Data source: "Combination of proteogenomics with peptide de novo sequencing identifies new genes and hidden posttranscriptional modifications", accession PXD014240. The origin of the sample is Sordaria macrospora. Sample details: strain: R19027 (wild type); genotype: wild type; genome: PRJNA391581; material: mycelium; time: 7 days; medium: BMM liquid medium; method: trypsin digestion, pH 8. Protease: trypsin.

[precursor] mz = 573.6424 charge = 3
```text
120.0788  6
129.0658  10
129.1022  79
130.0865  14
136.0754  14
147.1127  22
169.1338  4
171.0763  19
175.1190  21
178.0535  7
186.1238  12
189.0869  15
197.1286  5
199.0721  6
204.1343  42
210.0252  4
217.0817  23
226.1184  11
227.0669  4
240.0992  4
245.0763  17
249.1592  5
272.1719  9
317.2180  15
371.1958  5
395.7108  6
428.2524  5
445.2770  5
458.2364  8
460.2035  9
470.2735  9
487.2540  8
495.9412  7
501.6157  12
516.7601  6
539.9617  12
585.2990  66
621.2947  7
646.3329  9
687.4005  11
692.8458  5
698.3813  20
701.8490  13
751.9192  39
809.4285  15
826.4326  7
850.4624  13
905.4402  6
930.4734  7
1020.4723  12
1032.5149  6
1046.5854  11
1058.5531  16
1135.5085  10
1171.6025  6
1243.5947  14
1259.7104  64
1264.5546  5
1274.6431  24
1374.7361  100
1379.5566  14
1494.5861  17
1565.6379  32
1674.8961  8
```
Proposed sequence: TDKDGRPVYIEQLGK
Reliability: confident
Monoisotopic mass: 1717.8999 Da; Explained intensity: 59%; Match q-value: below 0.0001; From protein: CRAL-TRIO domain-containing protein (SMACR_03703, A0A8S9A4I2); Position in protein: 112-126; Precursor neutral mass: 1717.905 Da; Order not fixed by the main ion series: G5-R6, P7-V8, I10-E11
Fragment ions:
- 129.1022: y(1)-H2O+
- 130.0865: y(1)-NH3+
- 136.0754: imm(Y)
- 147.1127: y(1)+
- 169.1338: int. PV-CO
- 186.1238: y(2)-H2O+
- 189.0869: a(2)+
- 197.1286: int. PV
- 199.0721: b(2)-H2O+
- 204.1343: y(2)+
- 217.0817: b(2)+
- 317.2180: y(3)+
- 428.2524: y(4)-NH3+
- 445.2770: y(4)+
- 460.2035: b(4)+
- 501.6157: y(13)+++
- 516.7601: b(9)++
- 539.9617: y(14)+++
- 687.4005: y(6)+
- 692.8458: b(12)-H2O++
- 701.8490: b(12)++
- 751.9192: y(13)++
- 809.4285: y(14)++
- 850.4624: y(7)+
- 1032.5149: b(9)+
- 1046.5854: y(9)+
- 1259.7104: y(11)+
- 1274.6431: b(11)+
- 1374.7361: y(12)+